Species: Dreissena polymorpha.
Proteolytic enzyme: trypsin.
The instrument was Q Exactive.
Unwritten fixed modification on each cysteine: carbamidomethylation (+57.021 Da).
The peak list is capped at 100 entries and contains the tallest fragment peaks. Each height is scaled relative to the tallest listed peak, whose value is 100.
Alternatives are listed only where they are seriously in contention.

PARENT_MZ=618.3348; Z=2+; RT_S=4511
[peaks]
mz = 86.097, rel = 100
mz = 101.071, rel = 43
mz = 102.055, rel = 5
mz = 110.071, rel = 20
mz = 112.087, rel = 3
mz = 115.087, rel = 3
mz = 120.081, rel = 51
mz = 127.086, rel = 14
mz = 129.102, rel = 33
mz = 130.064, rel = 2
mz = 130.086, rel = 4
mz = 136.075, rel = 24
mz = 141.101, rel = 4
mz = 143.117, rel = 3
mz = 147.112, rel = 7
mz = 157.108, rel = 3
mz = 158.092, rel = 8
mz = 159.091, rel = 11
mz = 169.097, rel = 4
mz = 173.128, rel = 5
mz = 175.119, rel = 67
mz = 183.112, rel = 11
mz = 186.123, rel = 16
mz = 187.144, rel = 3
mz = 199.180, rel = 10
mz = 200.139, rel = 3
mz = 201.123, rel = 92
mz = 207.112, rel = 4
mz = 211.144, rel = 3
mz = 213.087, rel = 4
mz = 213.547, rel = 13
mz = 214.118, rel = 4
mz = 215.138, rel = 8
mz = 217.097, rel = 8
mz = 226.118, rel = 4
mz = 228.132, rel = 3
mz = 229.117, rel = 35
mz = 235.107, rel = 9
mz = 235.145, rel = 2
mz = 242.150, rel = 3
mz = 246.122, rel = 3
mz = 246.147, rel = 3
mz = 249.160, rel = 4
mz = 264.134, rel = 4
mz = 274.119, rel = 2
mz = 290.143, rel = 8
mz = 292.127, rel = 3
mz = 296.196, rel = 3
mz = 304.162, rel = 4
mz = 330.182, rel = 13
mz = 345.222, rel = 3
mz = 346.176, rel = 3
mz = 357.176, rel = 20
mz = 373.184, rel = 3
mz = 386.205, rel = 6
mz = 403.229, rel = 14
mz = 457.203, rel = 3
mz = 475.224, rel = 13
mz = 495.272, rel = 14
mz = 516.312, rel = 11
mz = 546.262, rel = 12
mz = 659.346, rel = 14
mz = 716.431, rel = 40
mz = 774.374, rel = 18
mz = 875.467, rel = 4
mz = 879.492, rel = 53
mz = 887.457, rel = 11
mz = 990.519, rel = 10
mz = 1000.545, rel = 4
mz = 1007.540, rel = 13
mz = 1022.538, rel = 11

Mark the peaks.
ion	m/z
L/I immonium	86.097
Q immonium	101.071
R-NH3 immonium	112.087
Y immonium	136.075
y1-H2O+	157.108
y1-NH3+	158.092
y1+	175.119
int. TL-CO	187.144
a2+	201.123
int. TL	215.138
b2+	229.117
int. LQ	242.150
int. QY-CO	264.134
y2+	290.143
int. QY	292.127
b3+	357.176
y3-NH3+	386.205
y3+	403.229
y8-H2O++	495.272
y4+	516.312
y6+	716.431
y7+	879.492
y8-NH3+	990.519
y8+	1007.540

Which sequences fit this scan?
DLQYVTLLDR [high, 99%]